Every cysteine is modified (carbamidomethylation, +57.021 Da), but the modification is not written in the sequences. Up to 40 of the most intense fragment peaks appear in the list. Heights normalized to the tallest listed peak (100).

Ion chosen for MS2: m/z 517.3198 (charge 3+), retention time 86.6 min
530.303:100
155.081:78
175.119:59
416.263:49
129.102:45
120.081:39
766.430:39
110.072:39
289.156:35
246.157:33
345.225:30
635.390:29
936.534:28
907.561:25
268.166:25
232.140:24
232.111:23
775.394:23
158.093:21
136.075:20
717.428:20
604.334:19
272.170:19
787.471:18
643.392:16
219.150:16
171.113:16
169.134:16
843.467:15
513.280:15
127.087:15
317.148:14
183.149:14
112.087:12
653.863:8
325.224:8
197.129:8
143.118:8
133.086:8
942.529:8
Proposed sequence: LGPVKLVEALNALGR
Confidence: near certain, 99%
Chemical formula: C70H124N20O19; Share of listed intensity explained: 42%; Bonds covered: 10 of 14; Protein: argininosuccinate synthase (argG, Q1D261); Neutral mass: 1548.938 Da
Ion assignments:
530.303:100 [y5]
155.081:78 [unassigned]
175.119:59 [y1]
416.263:49 [y4]
129.102:45 [unassigned]
120.081:39 [unassigned]
766.430:39 [unassigned]
110.072:39 [unassigned]
289.156:35 [unassigned]
246.157:33 [unassigned]
345.225:30 [y3]
635.390:29 [unassigned]
936.534:28 [unassigned]
907.561:25 [b9]
268.166:25 [b3]
232.140:24 [y2]
232.111:23 [unassigned]
775.394:23 [unassigned]
158.093:21 [y1-NH3]
136.075:20 [unassigned]
717.428:20 [unassigned]
604.334:19 [unassigned]
272.170:19 [unassigned]
787.471:18 [unassigned]
643.392:16 [y6]
219.150:16 [unassigned]
171.113:16 [b2]
169.134:16 [unassigned]
843.467:15 [y8]
513.280:15 [y5-NH3]
127.087:15 [unassigned]
317.148:14 [unassigned]
183.149:14 [unassigned]
112.087:12 [imm R-NH3]
653.863:8 [unassigned]
325.224:8 [internal PVK]
197.129:8 [unassigned]
143.118:8 [a2]
133.086:8 [unassigned]
942.529:8 [y9]

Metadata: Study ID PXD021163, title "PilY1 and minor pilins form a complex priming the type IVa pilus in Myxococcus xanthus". Sample organism: Myxococcus xanthus DK 1622. Protein digestion was performed with trypsin. The mass spectrometer used for acquisition was Q Exactive.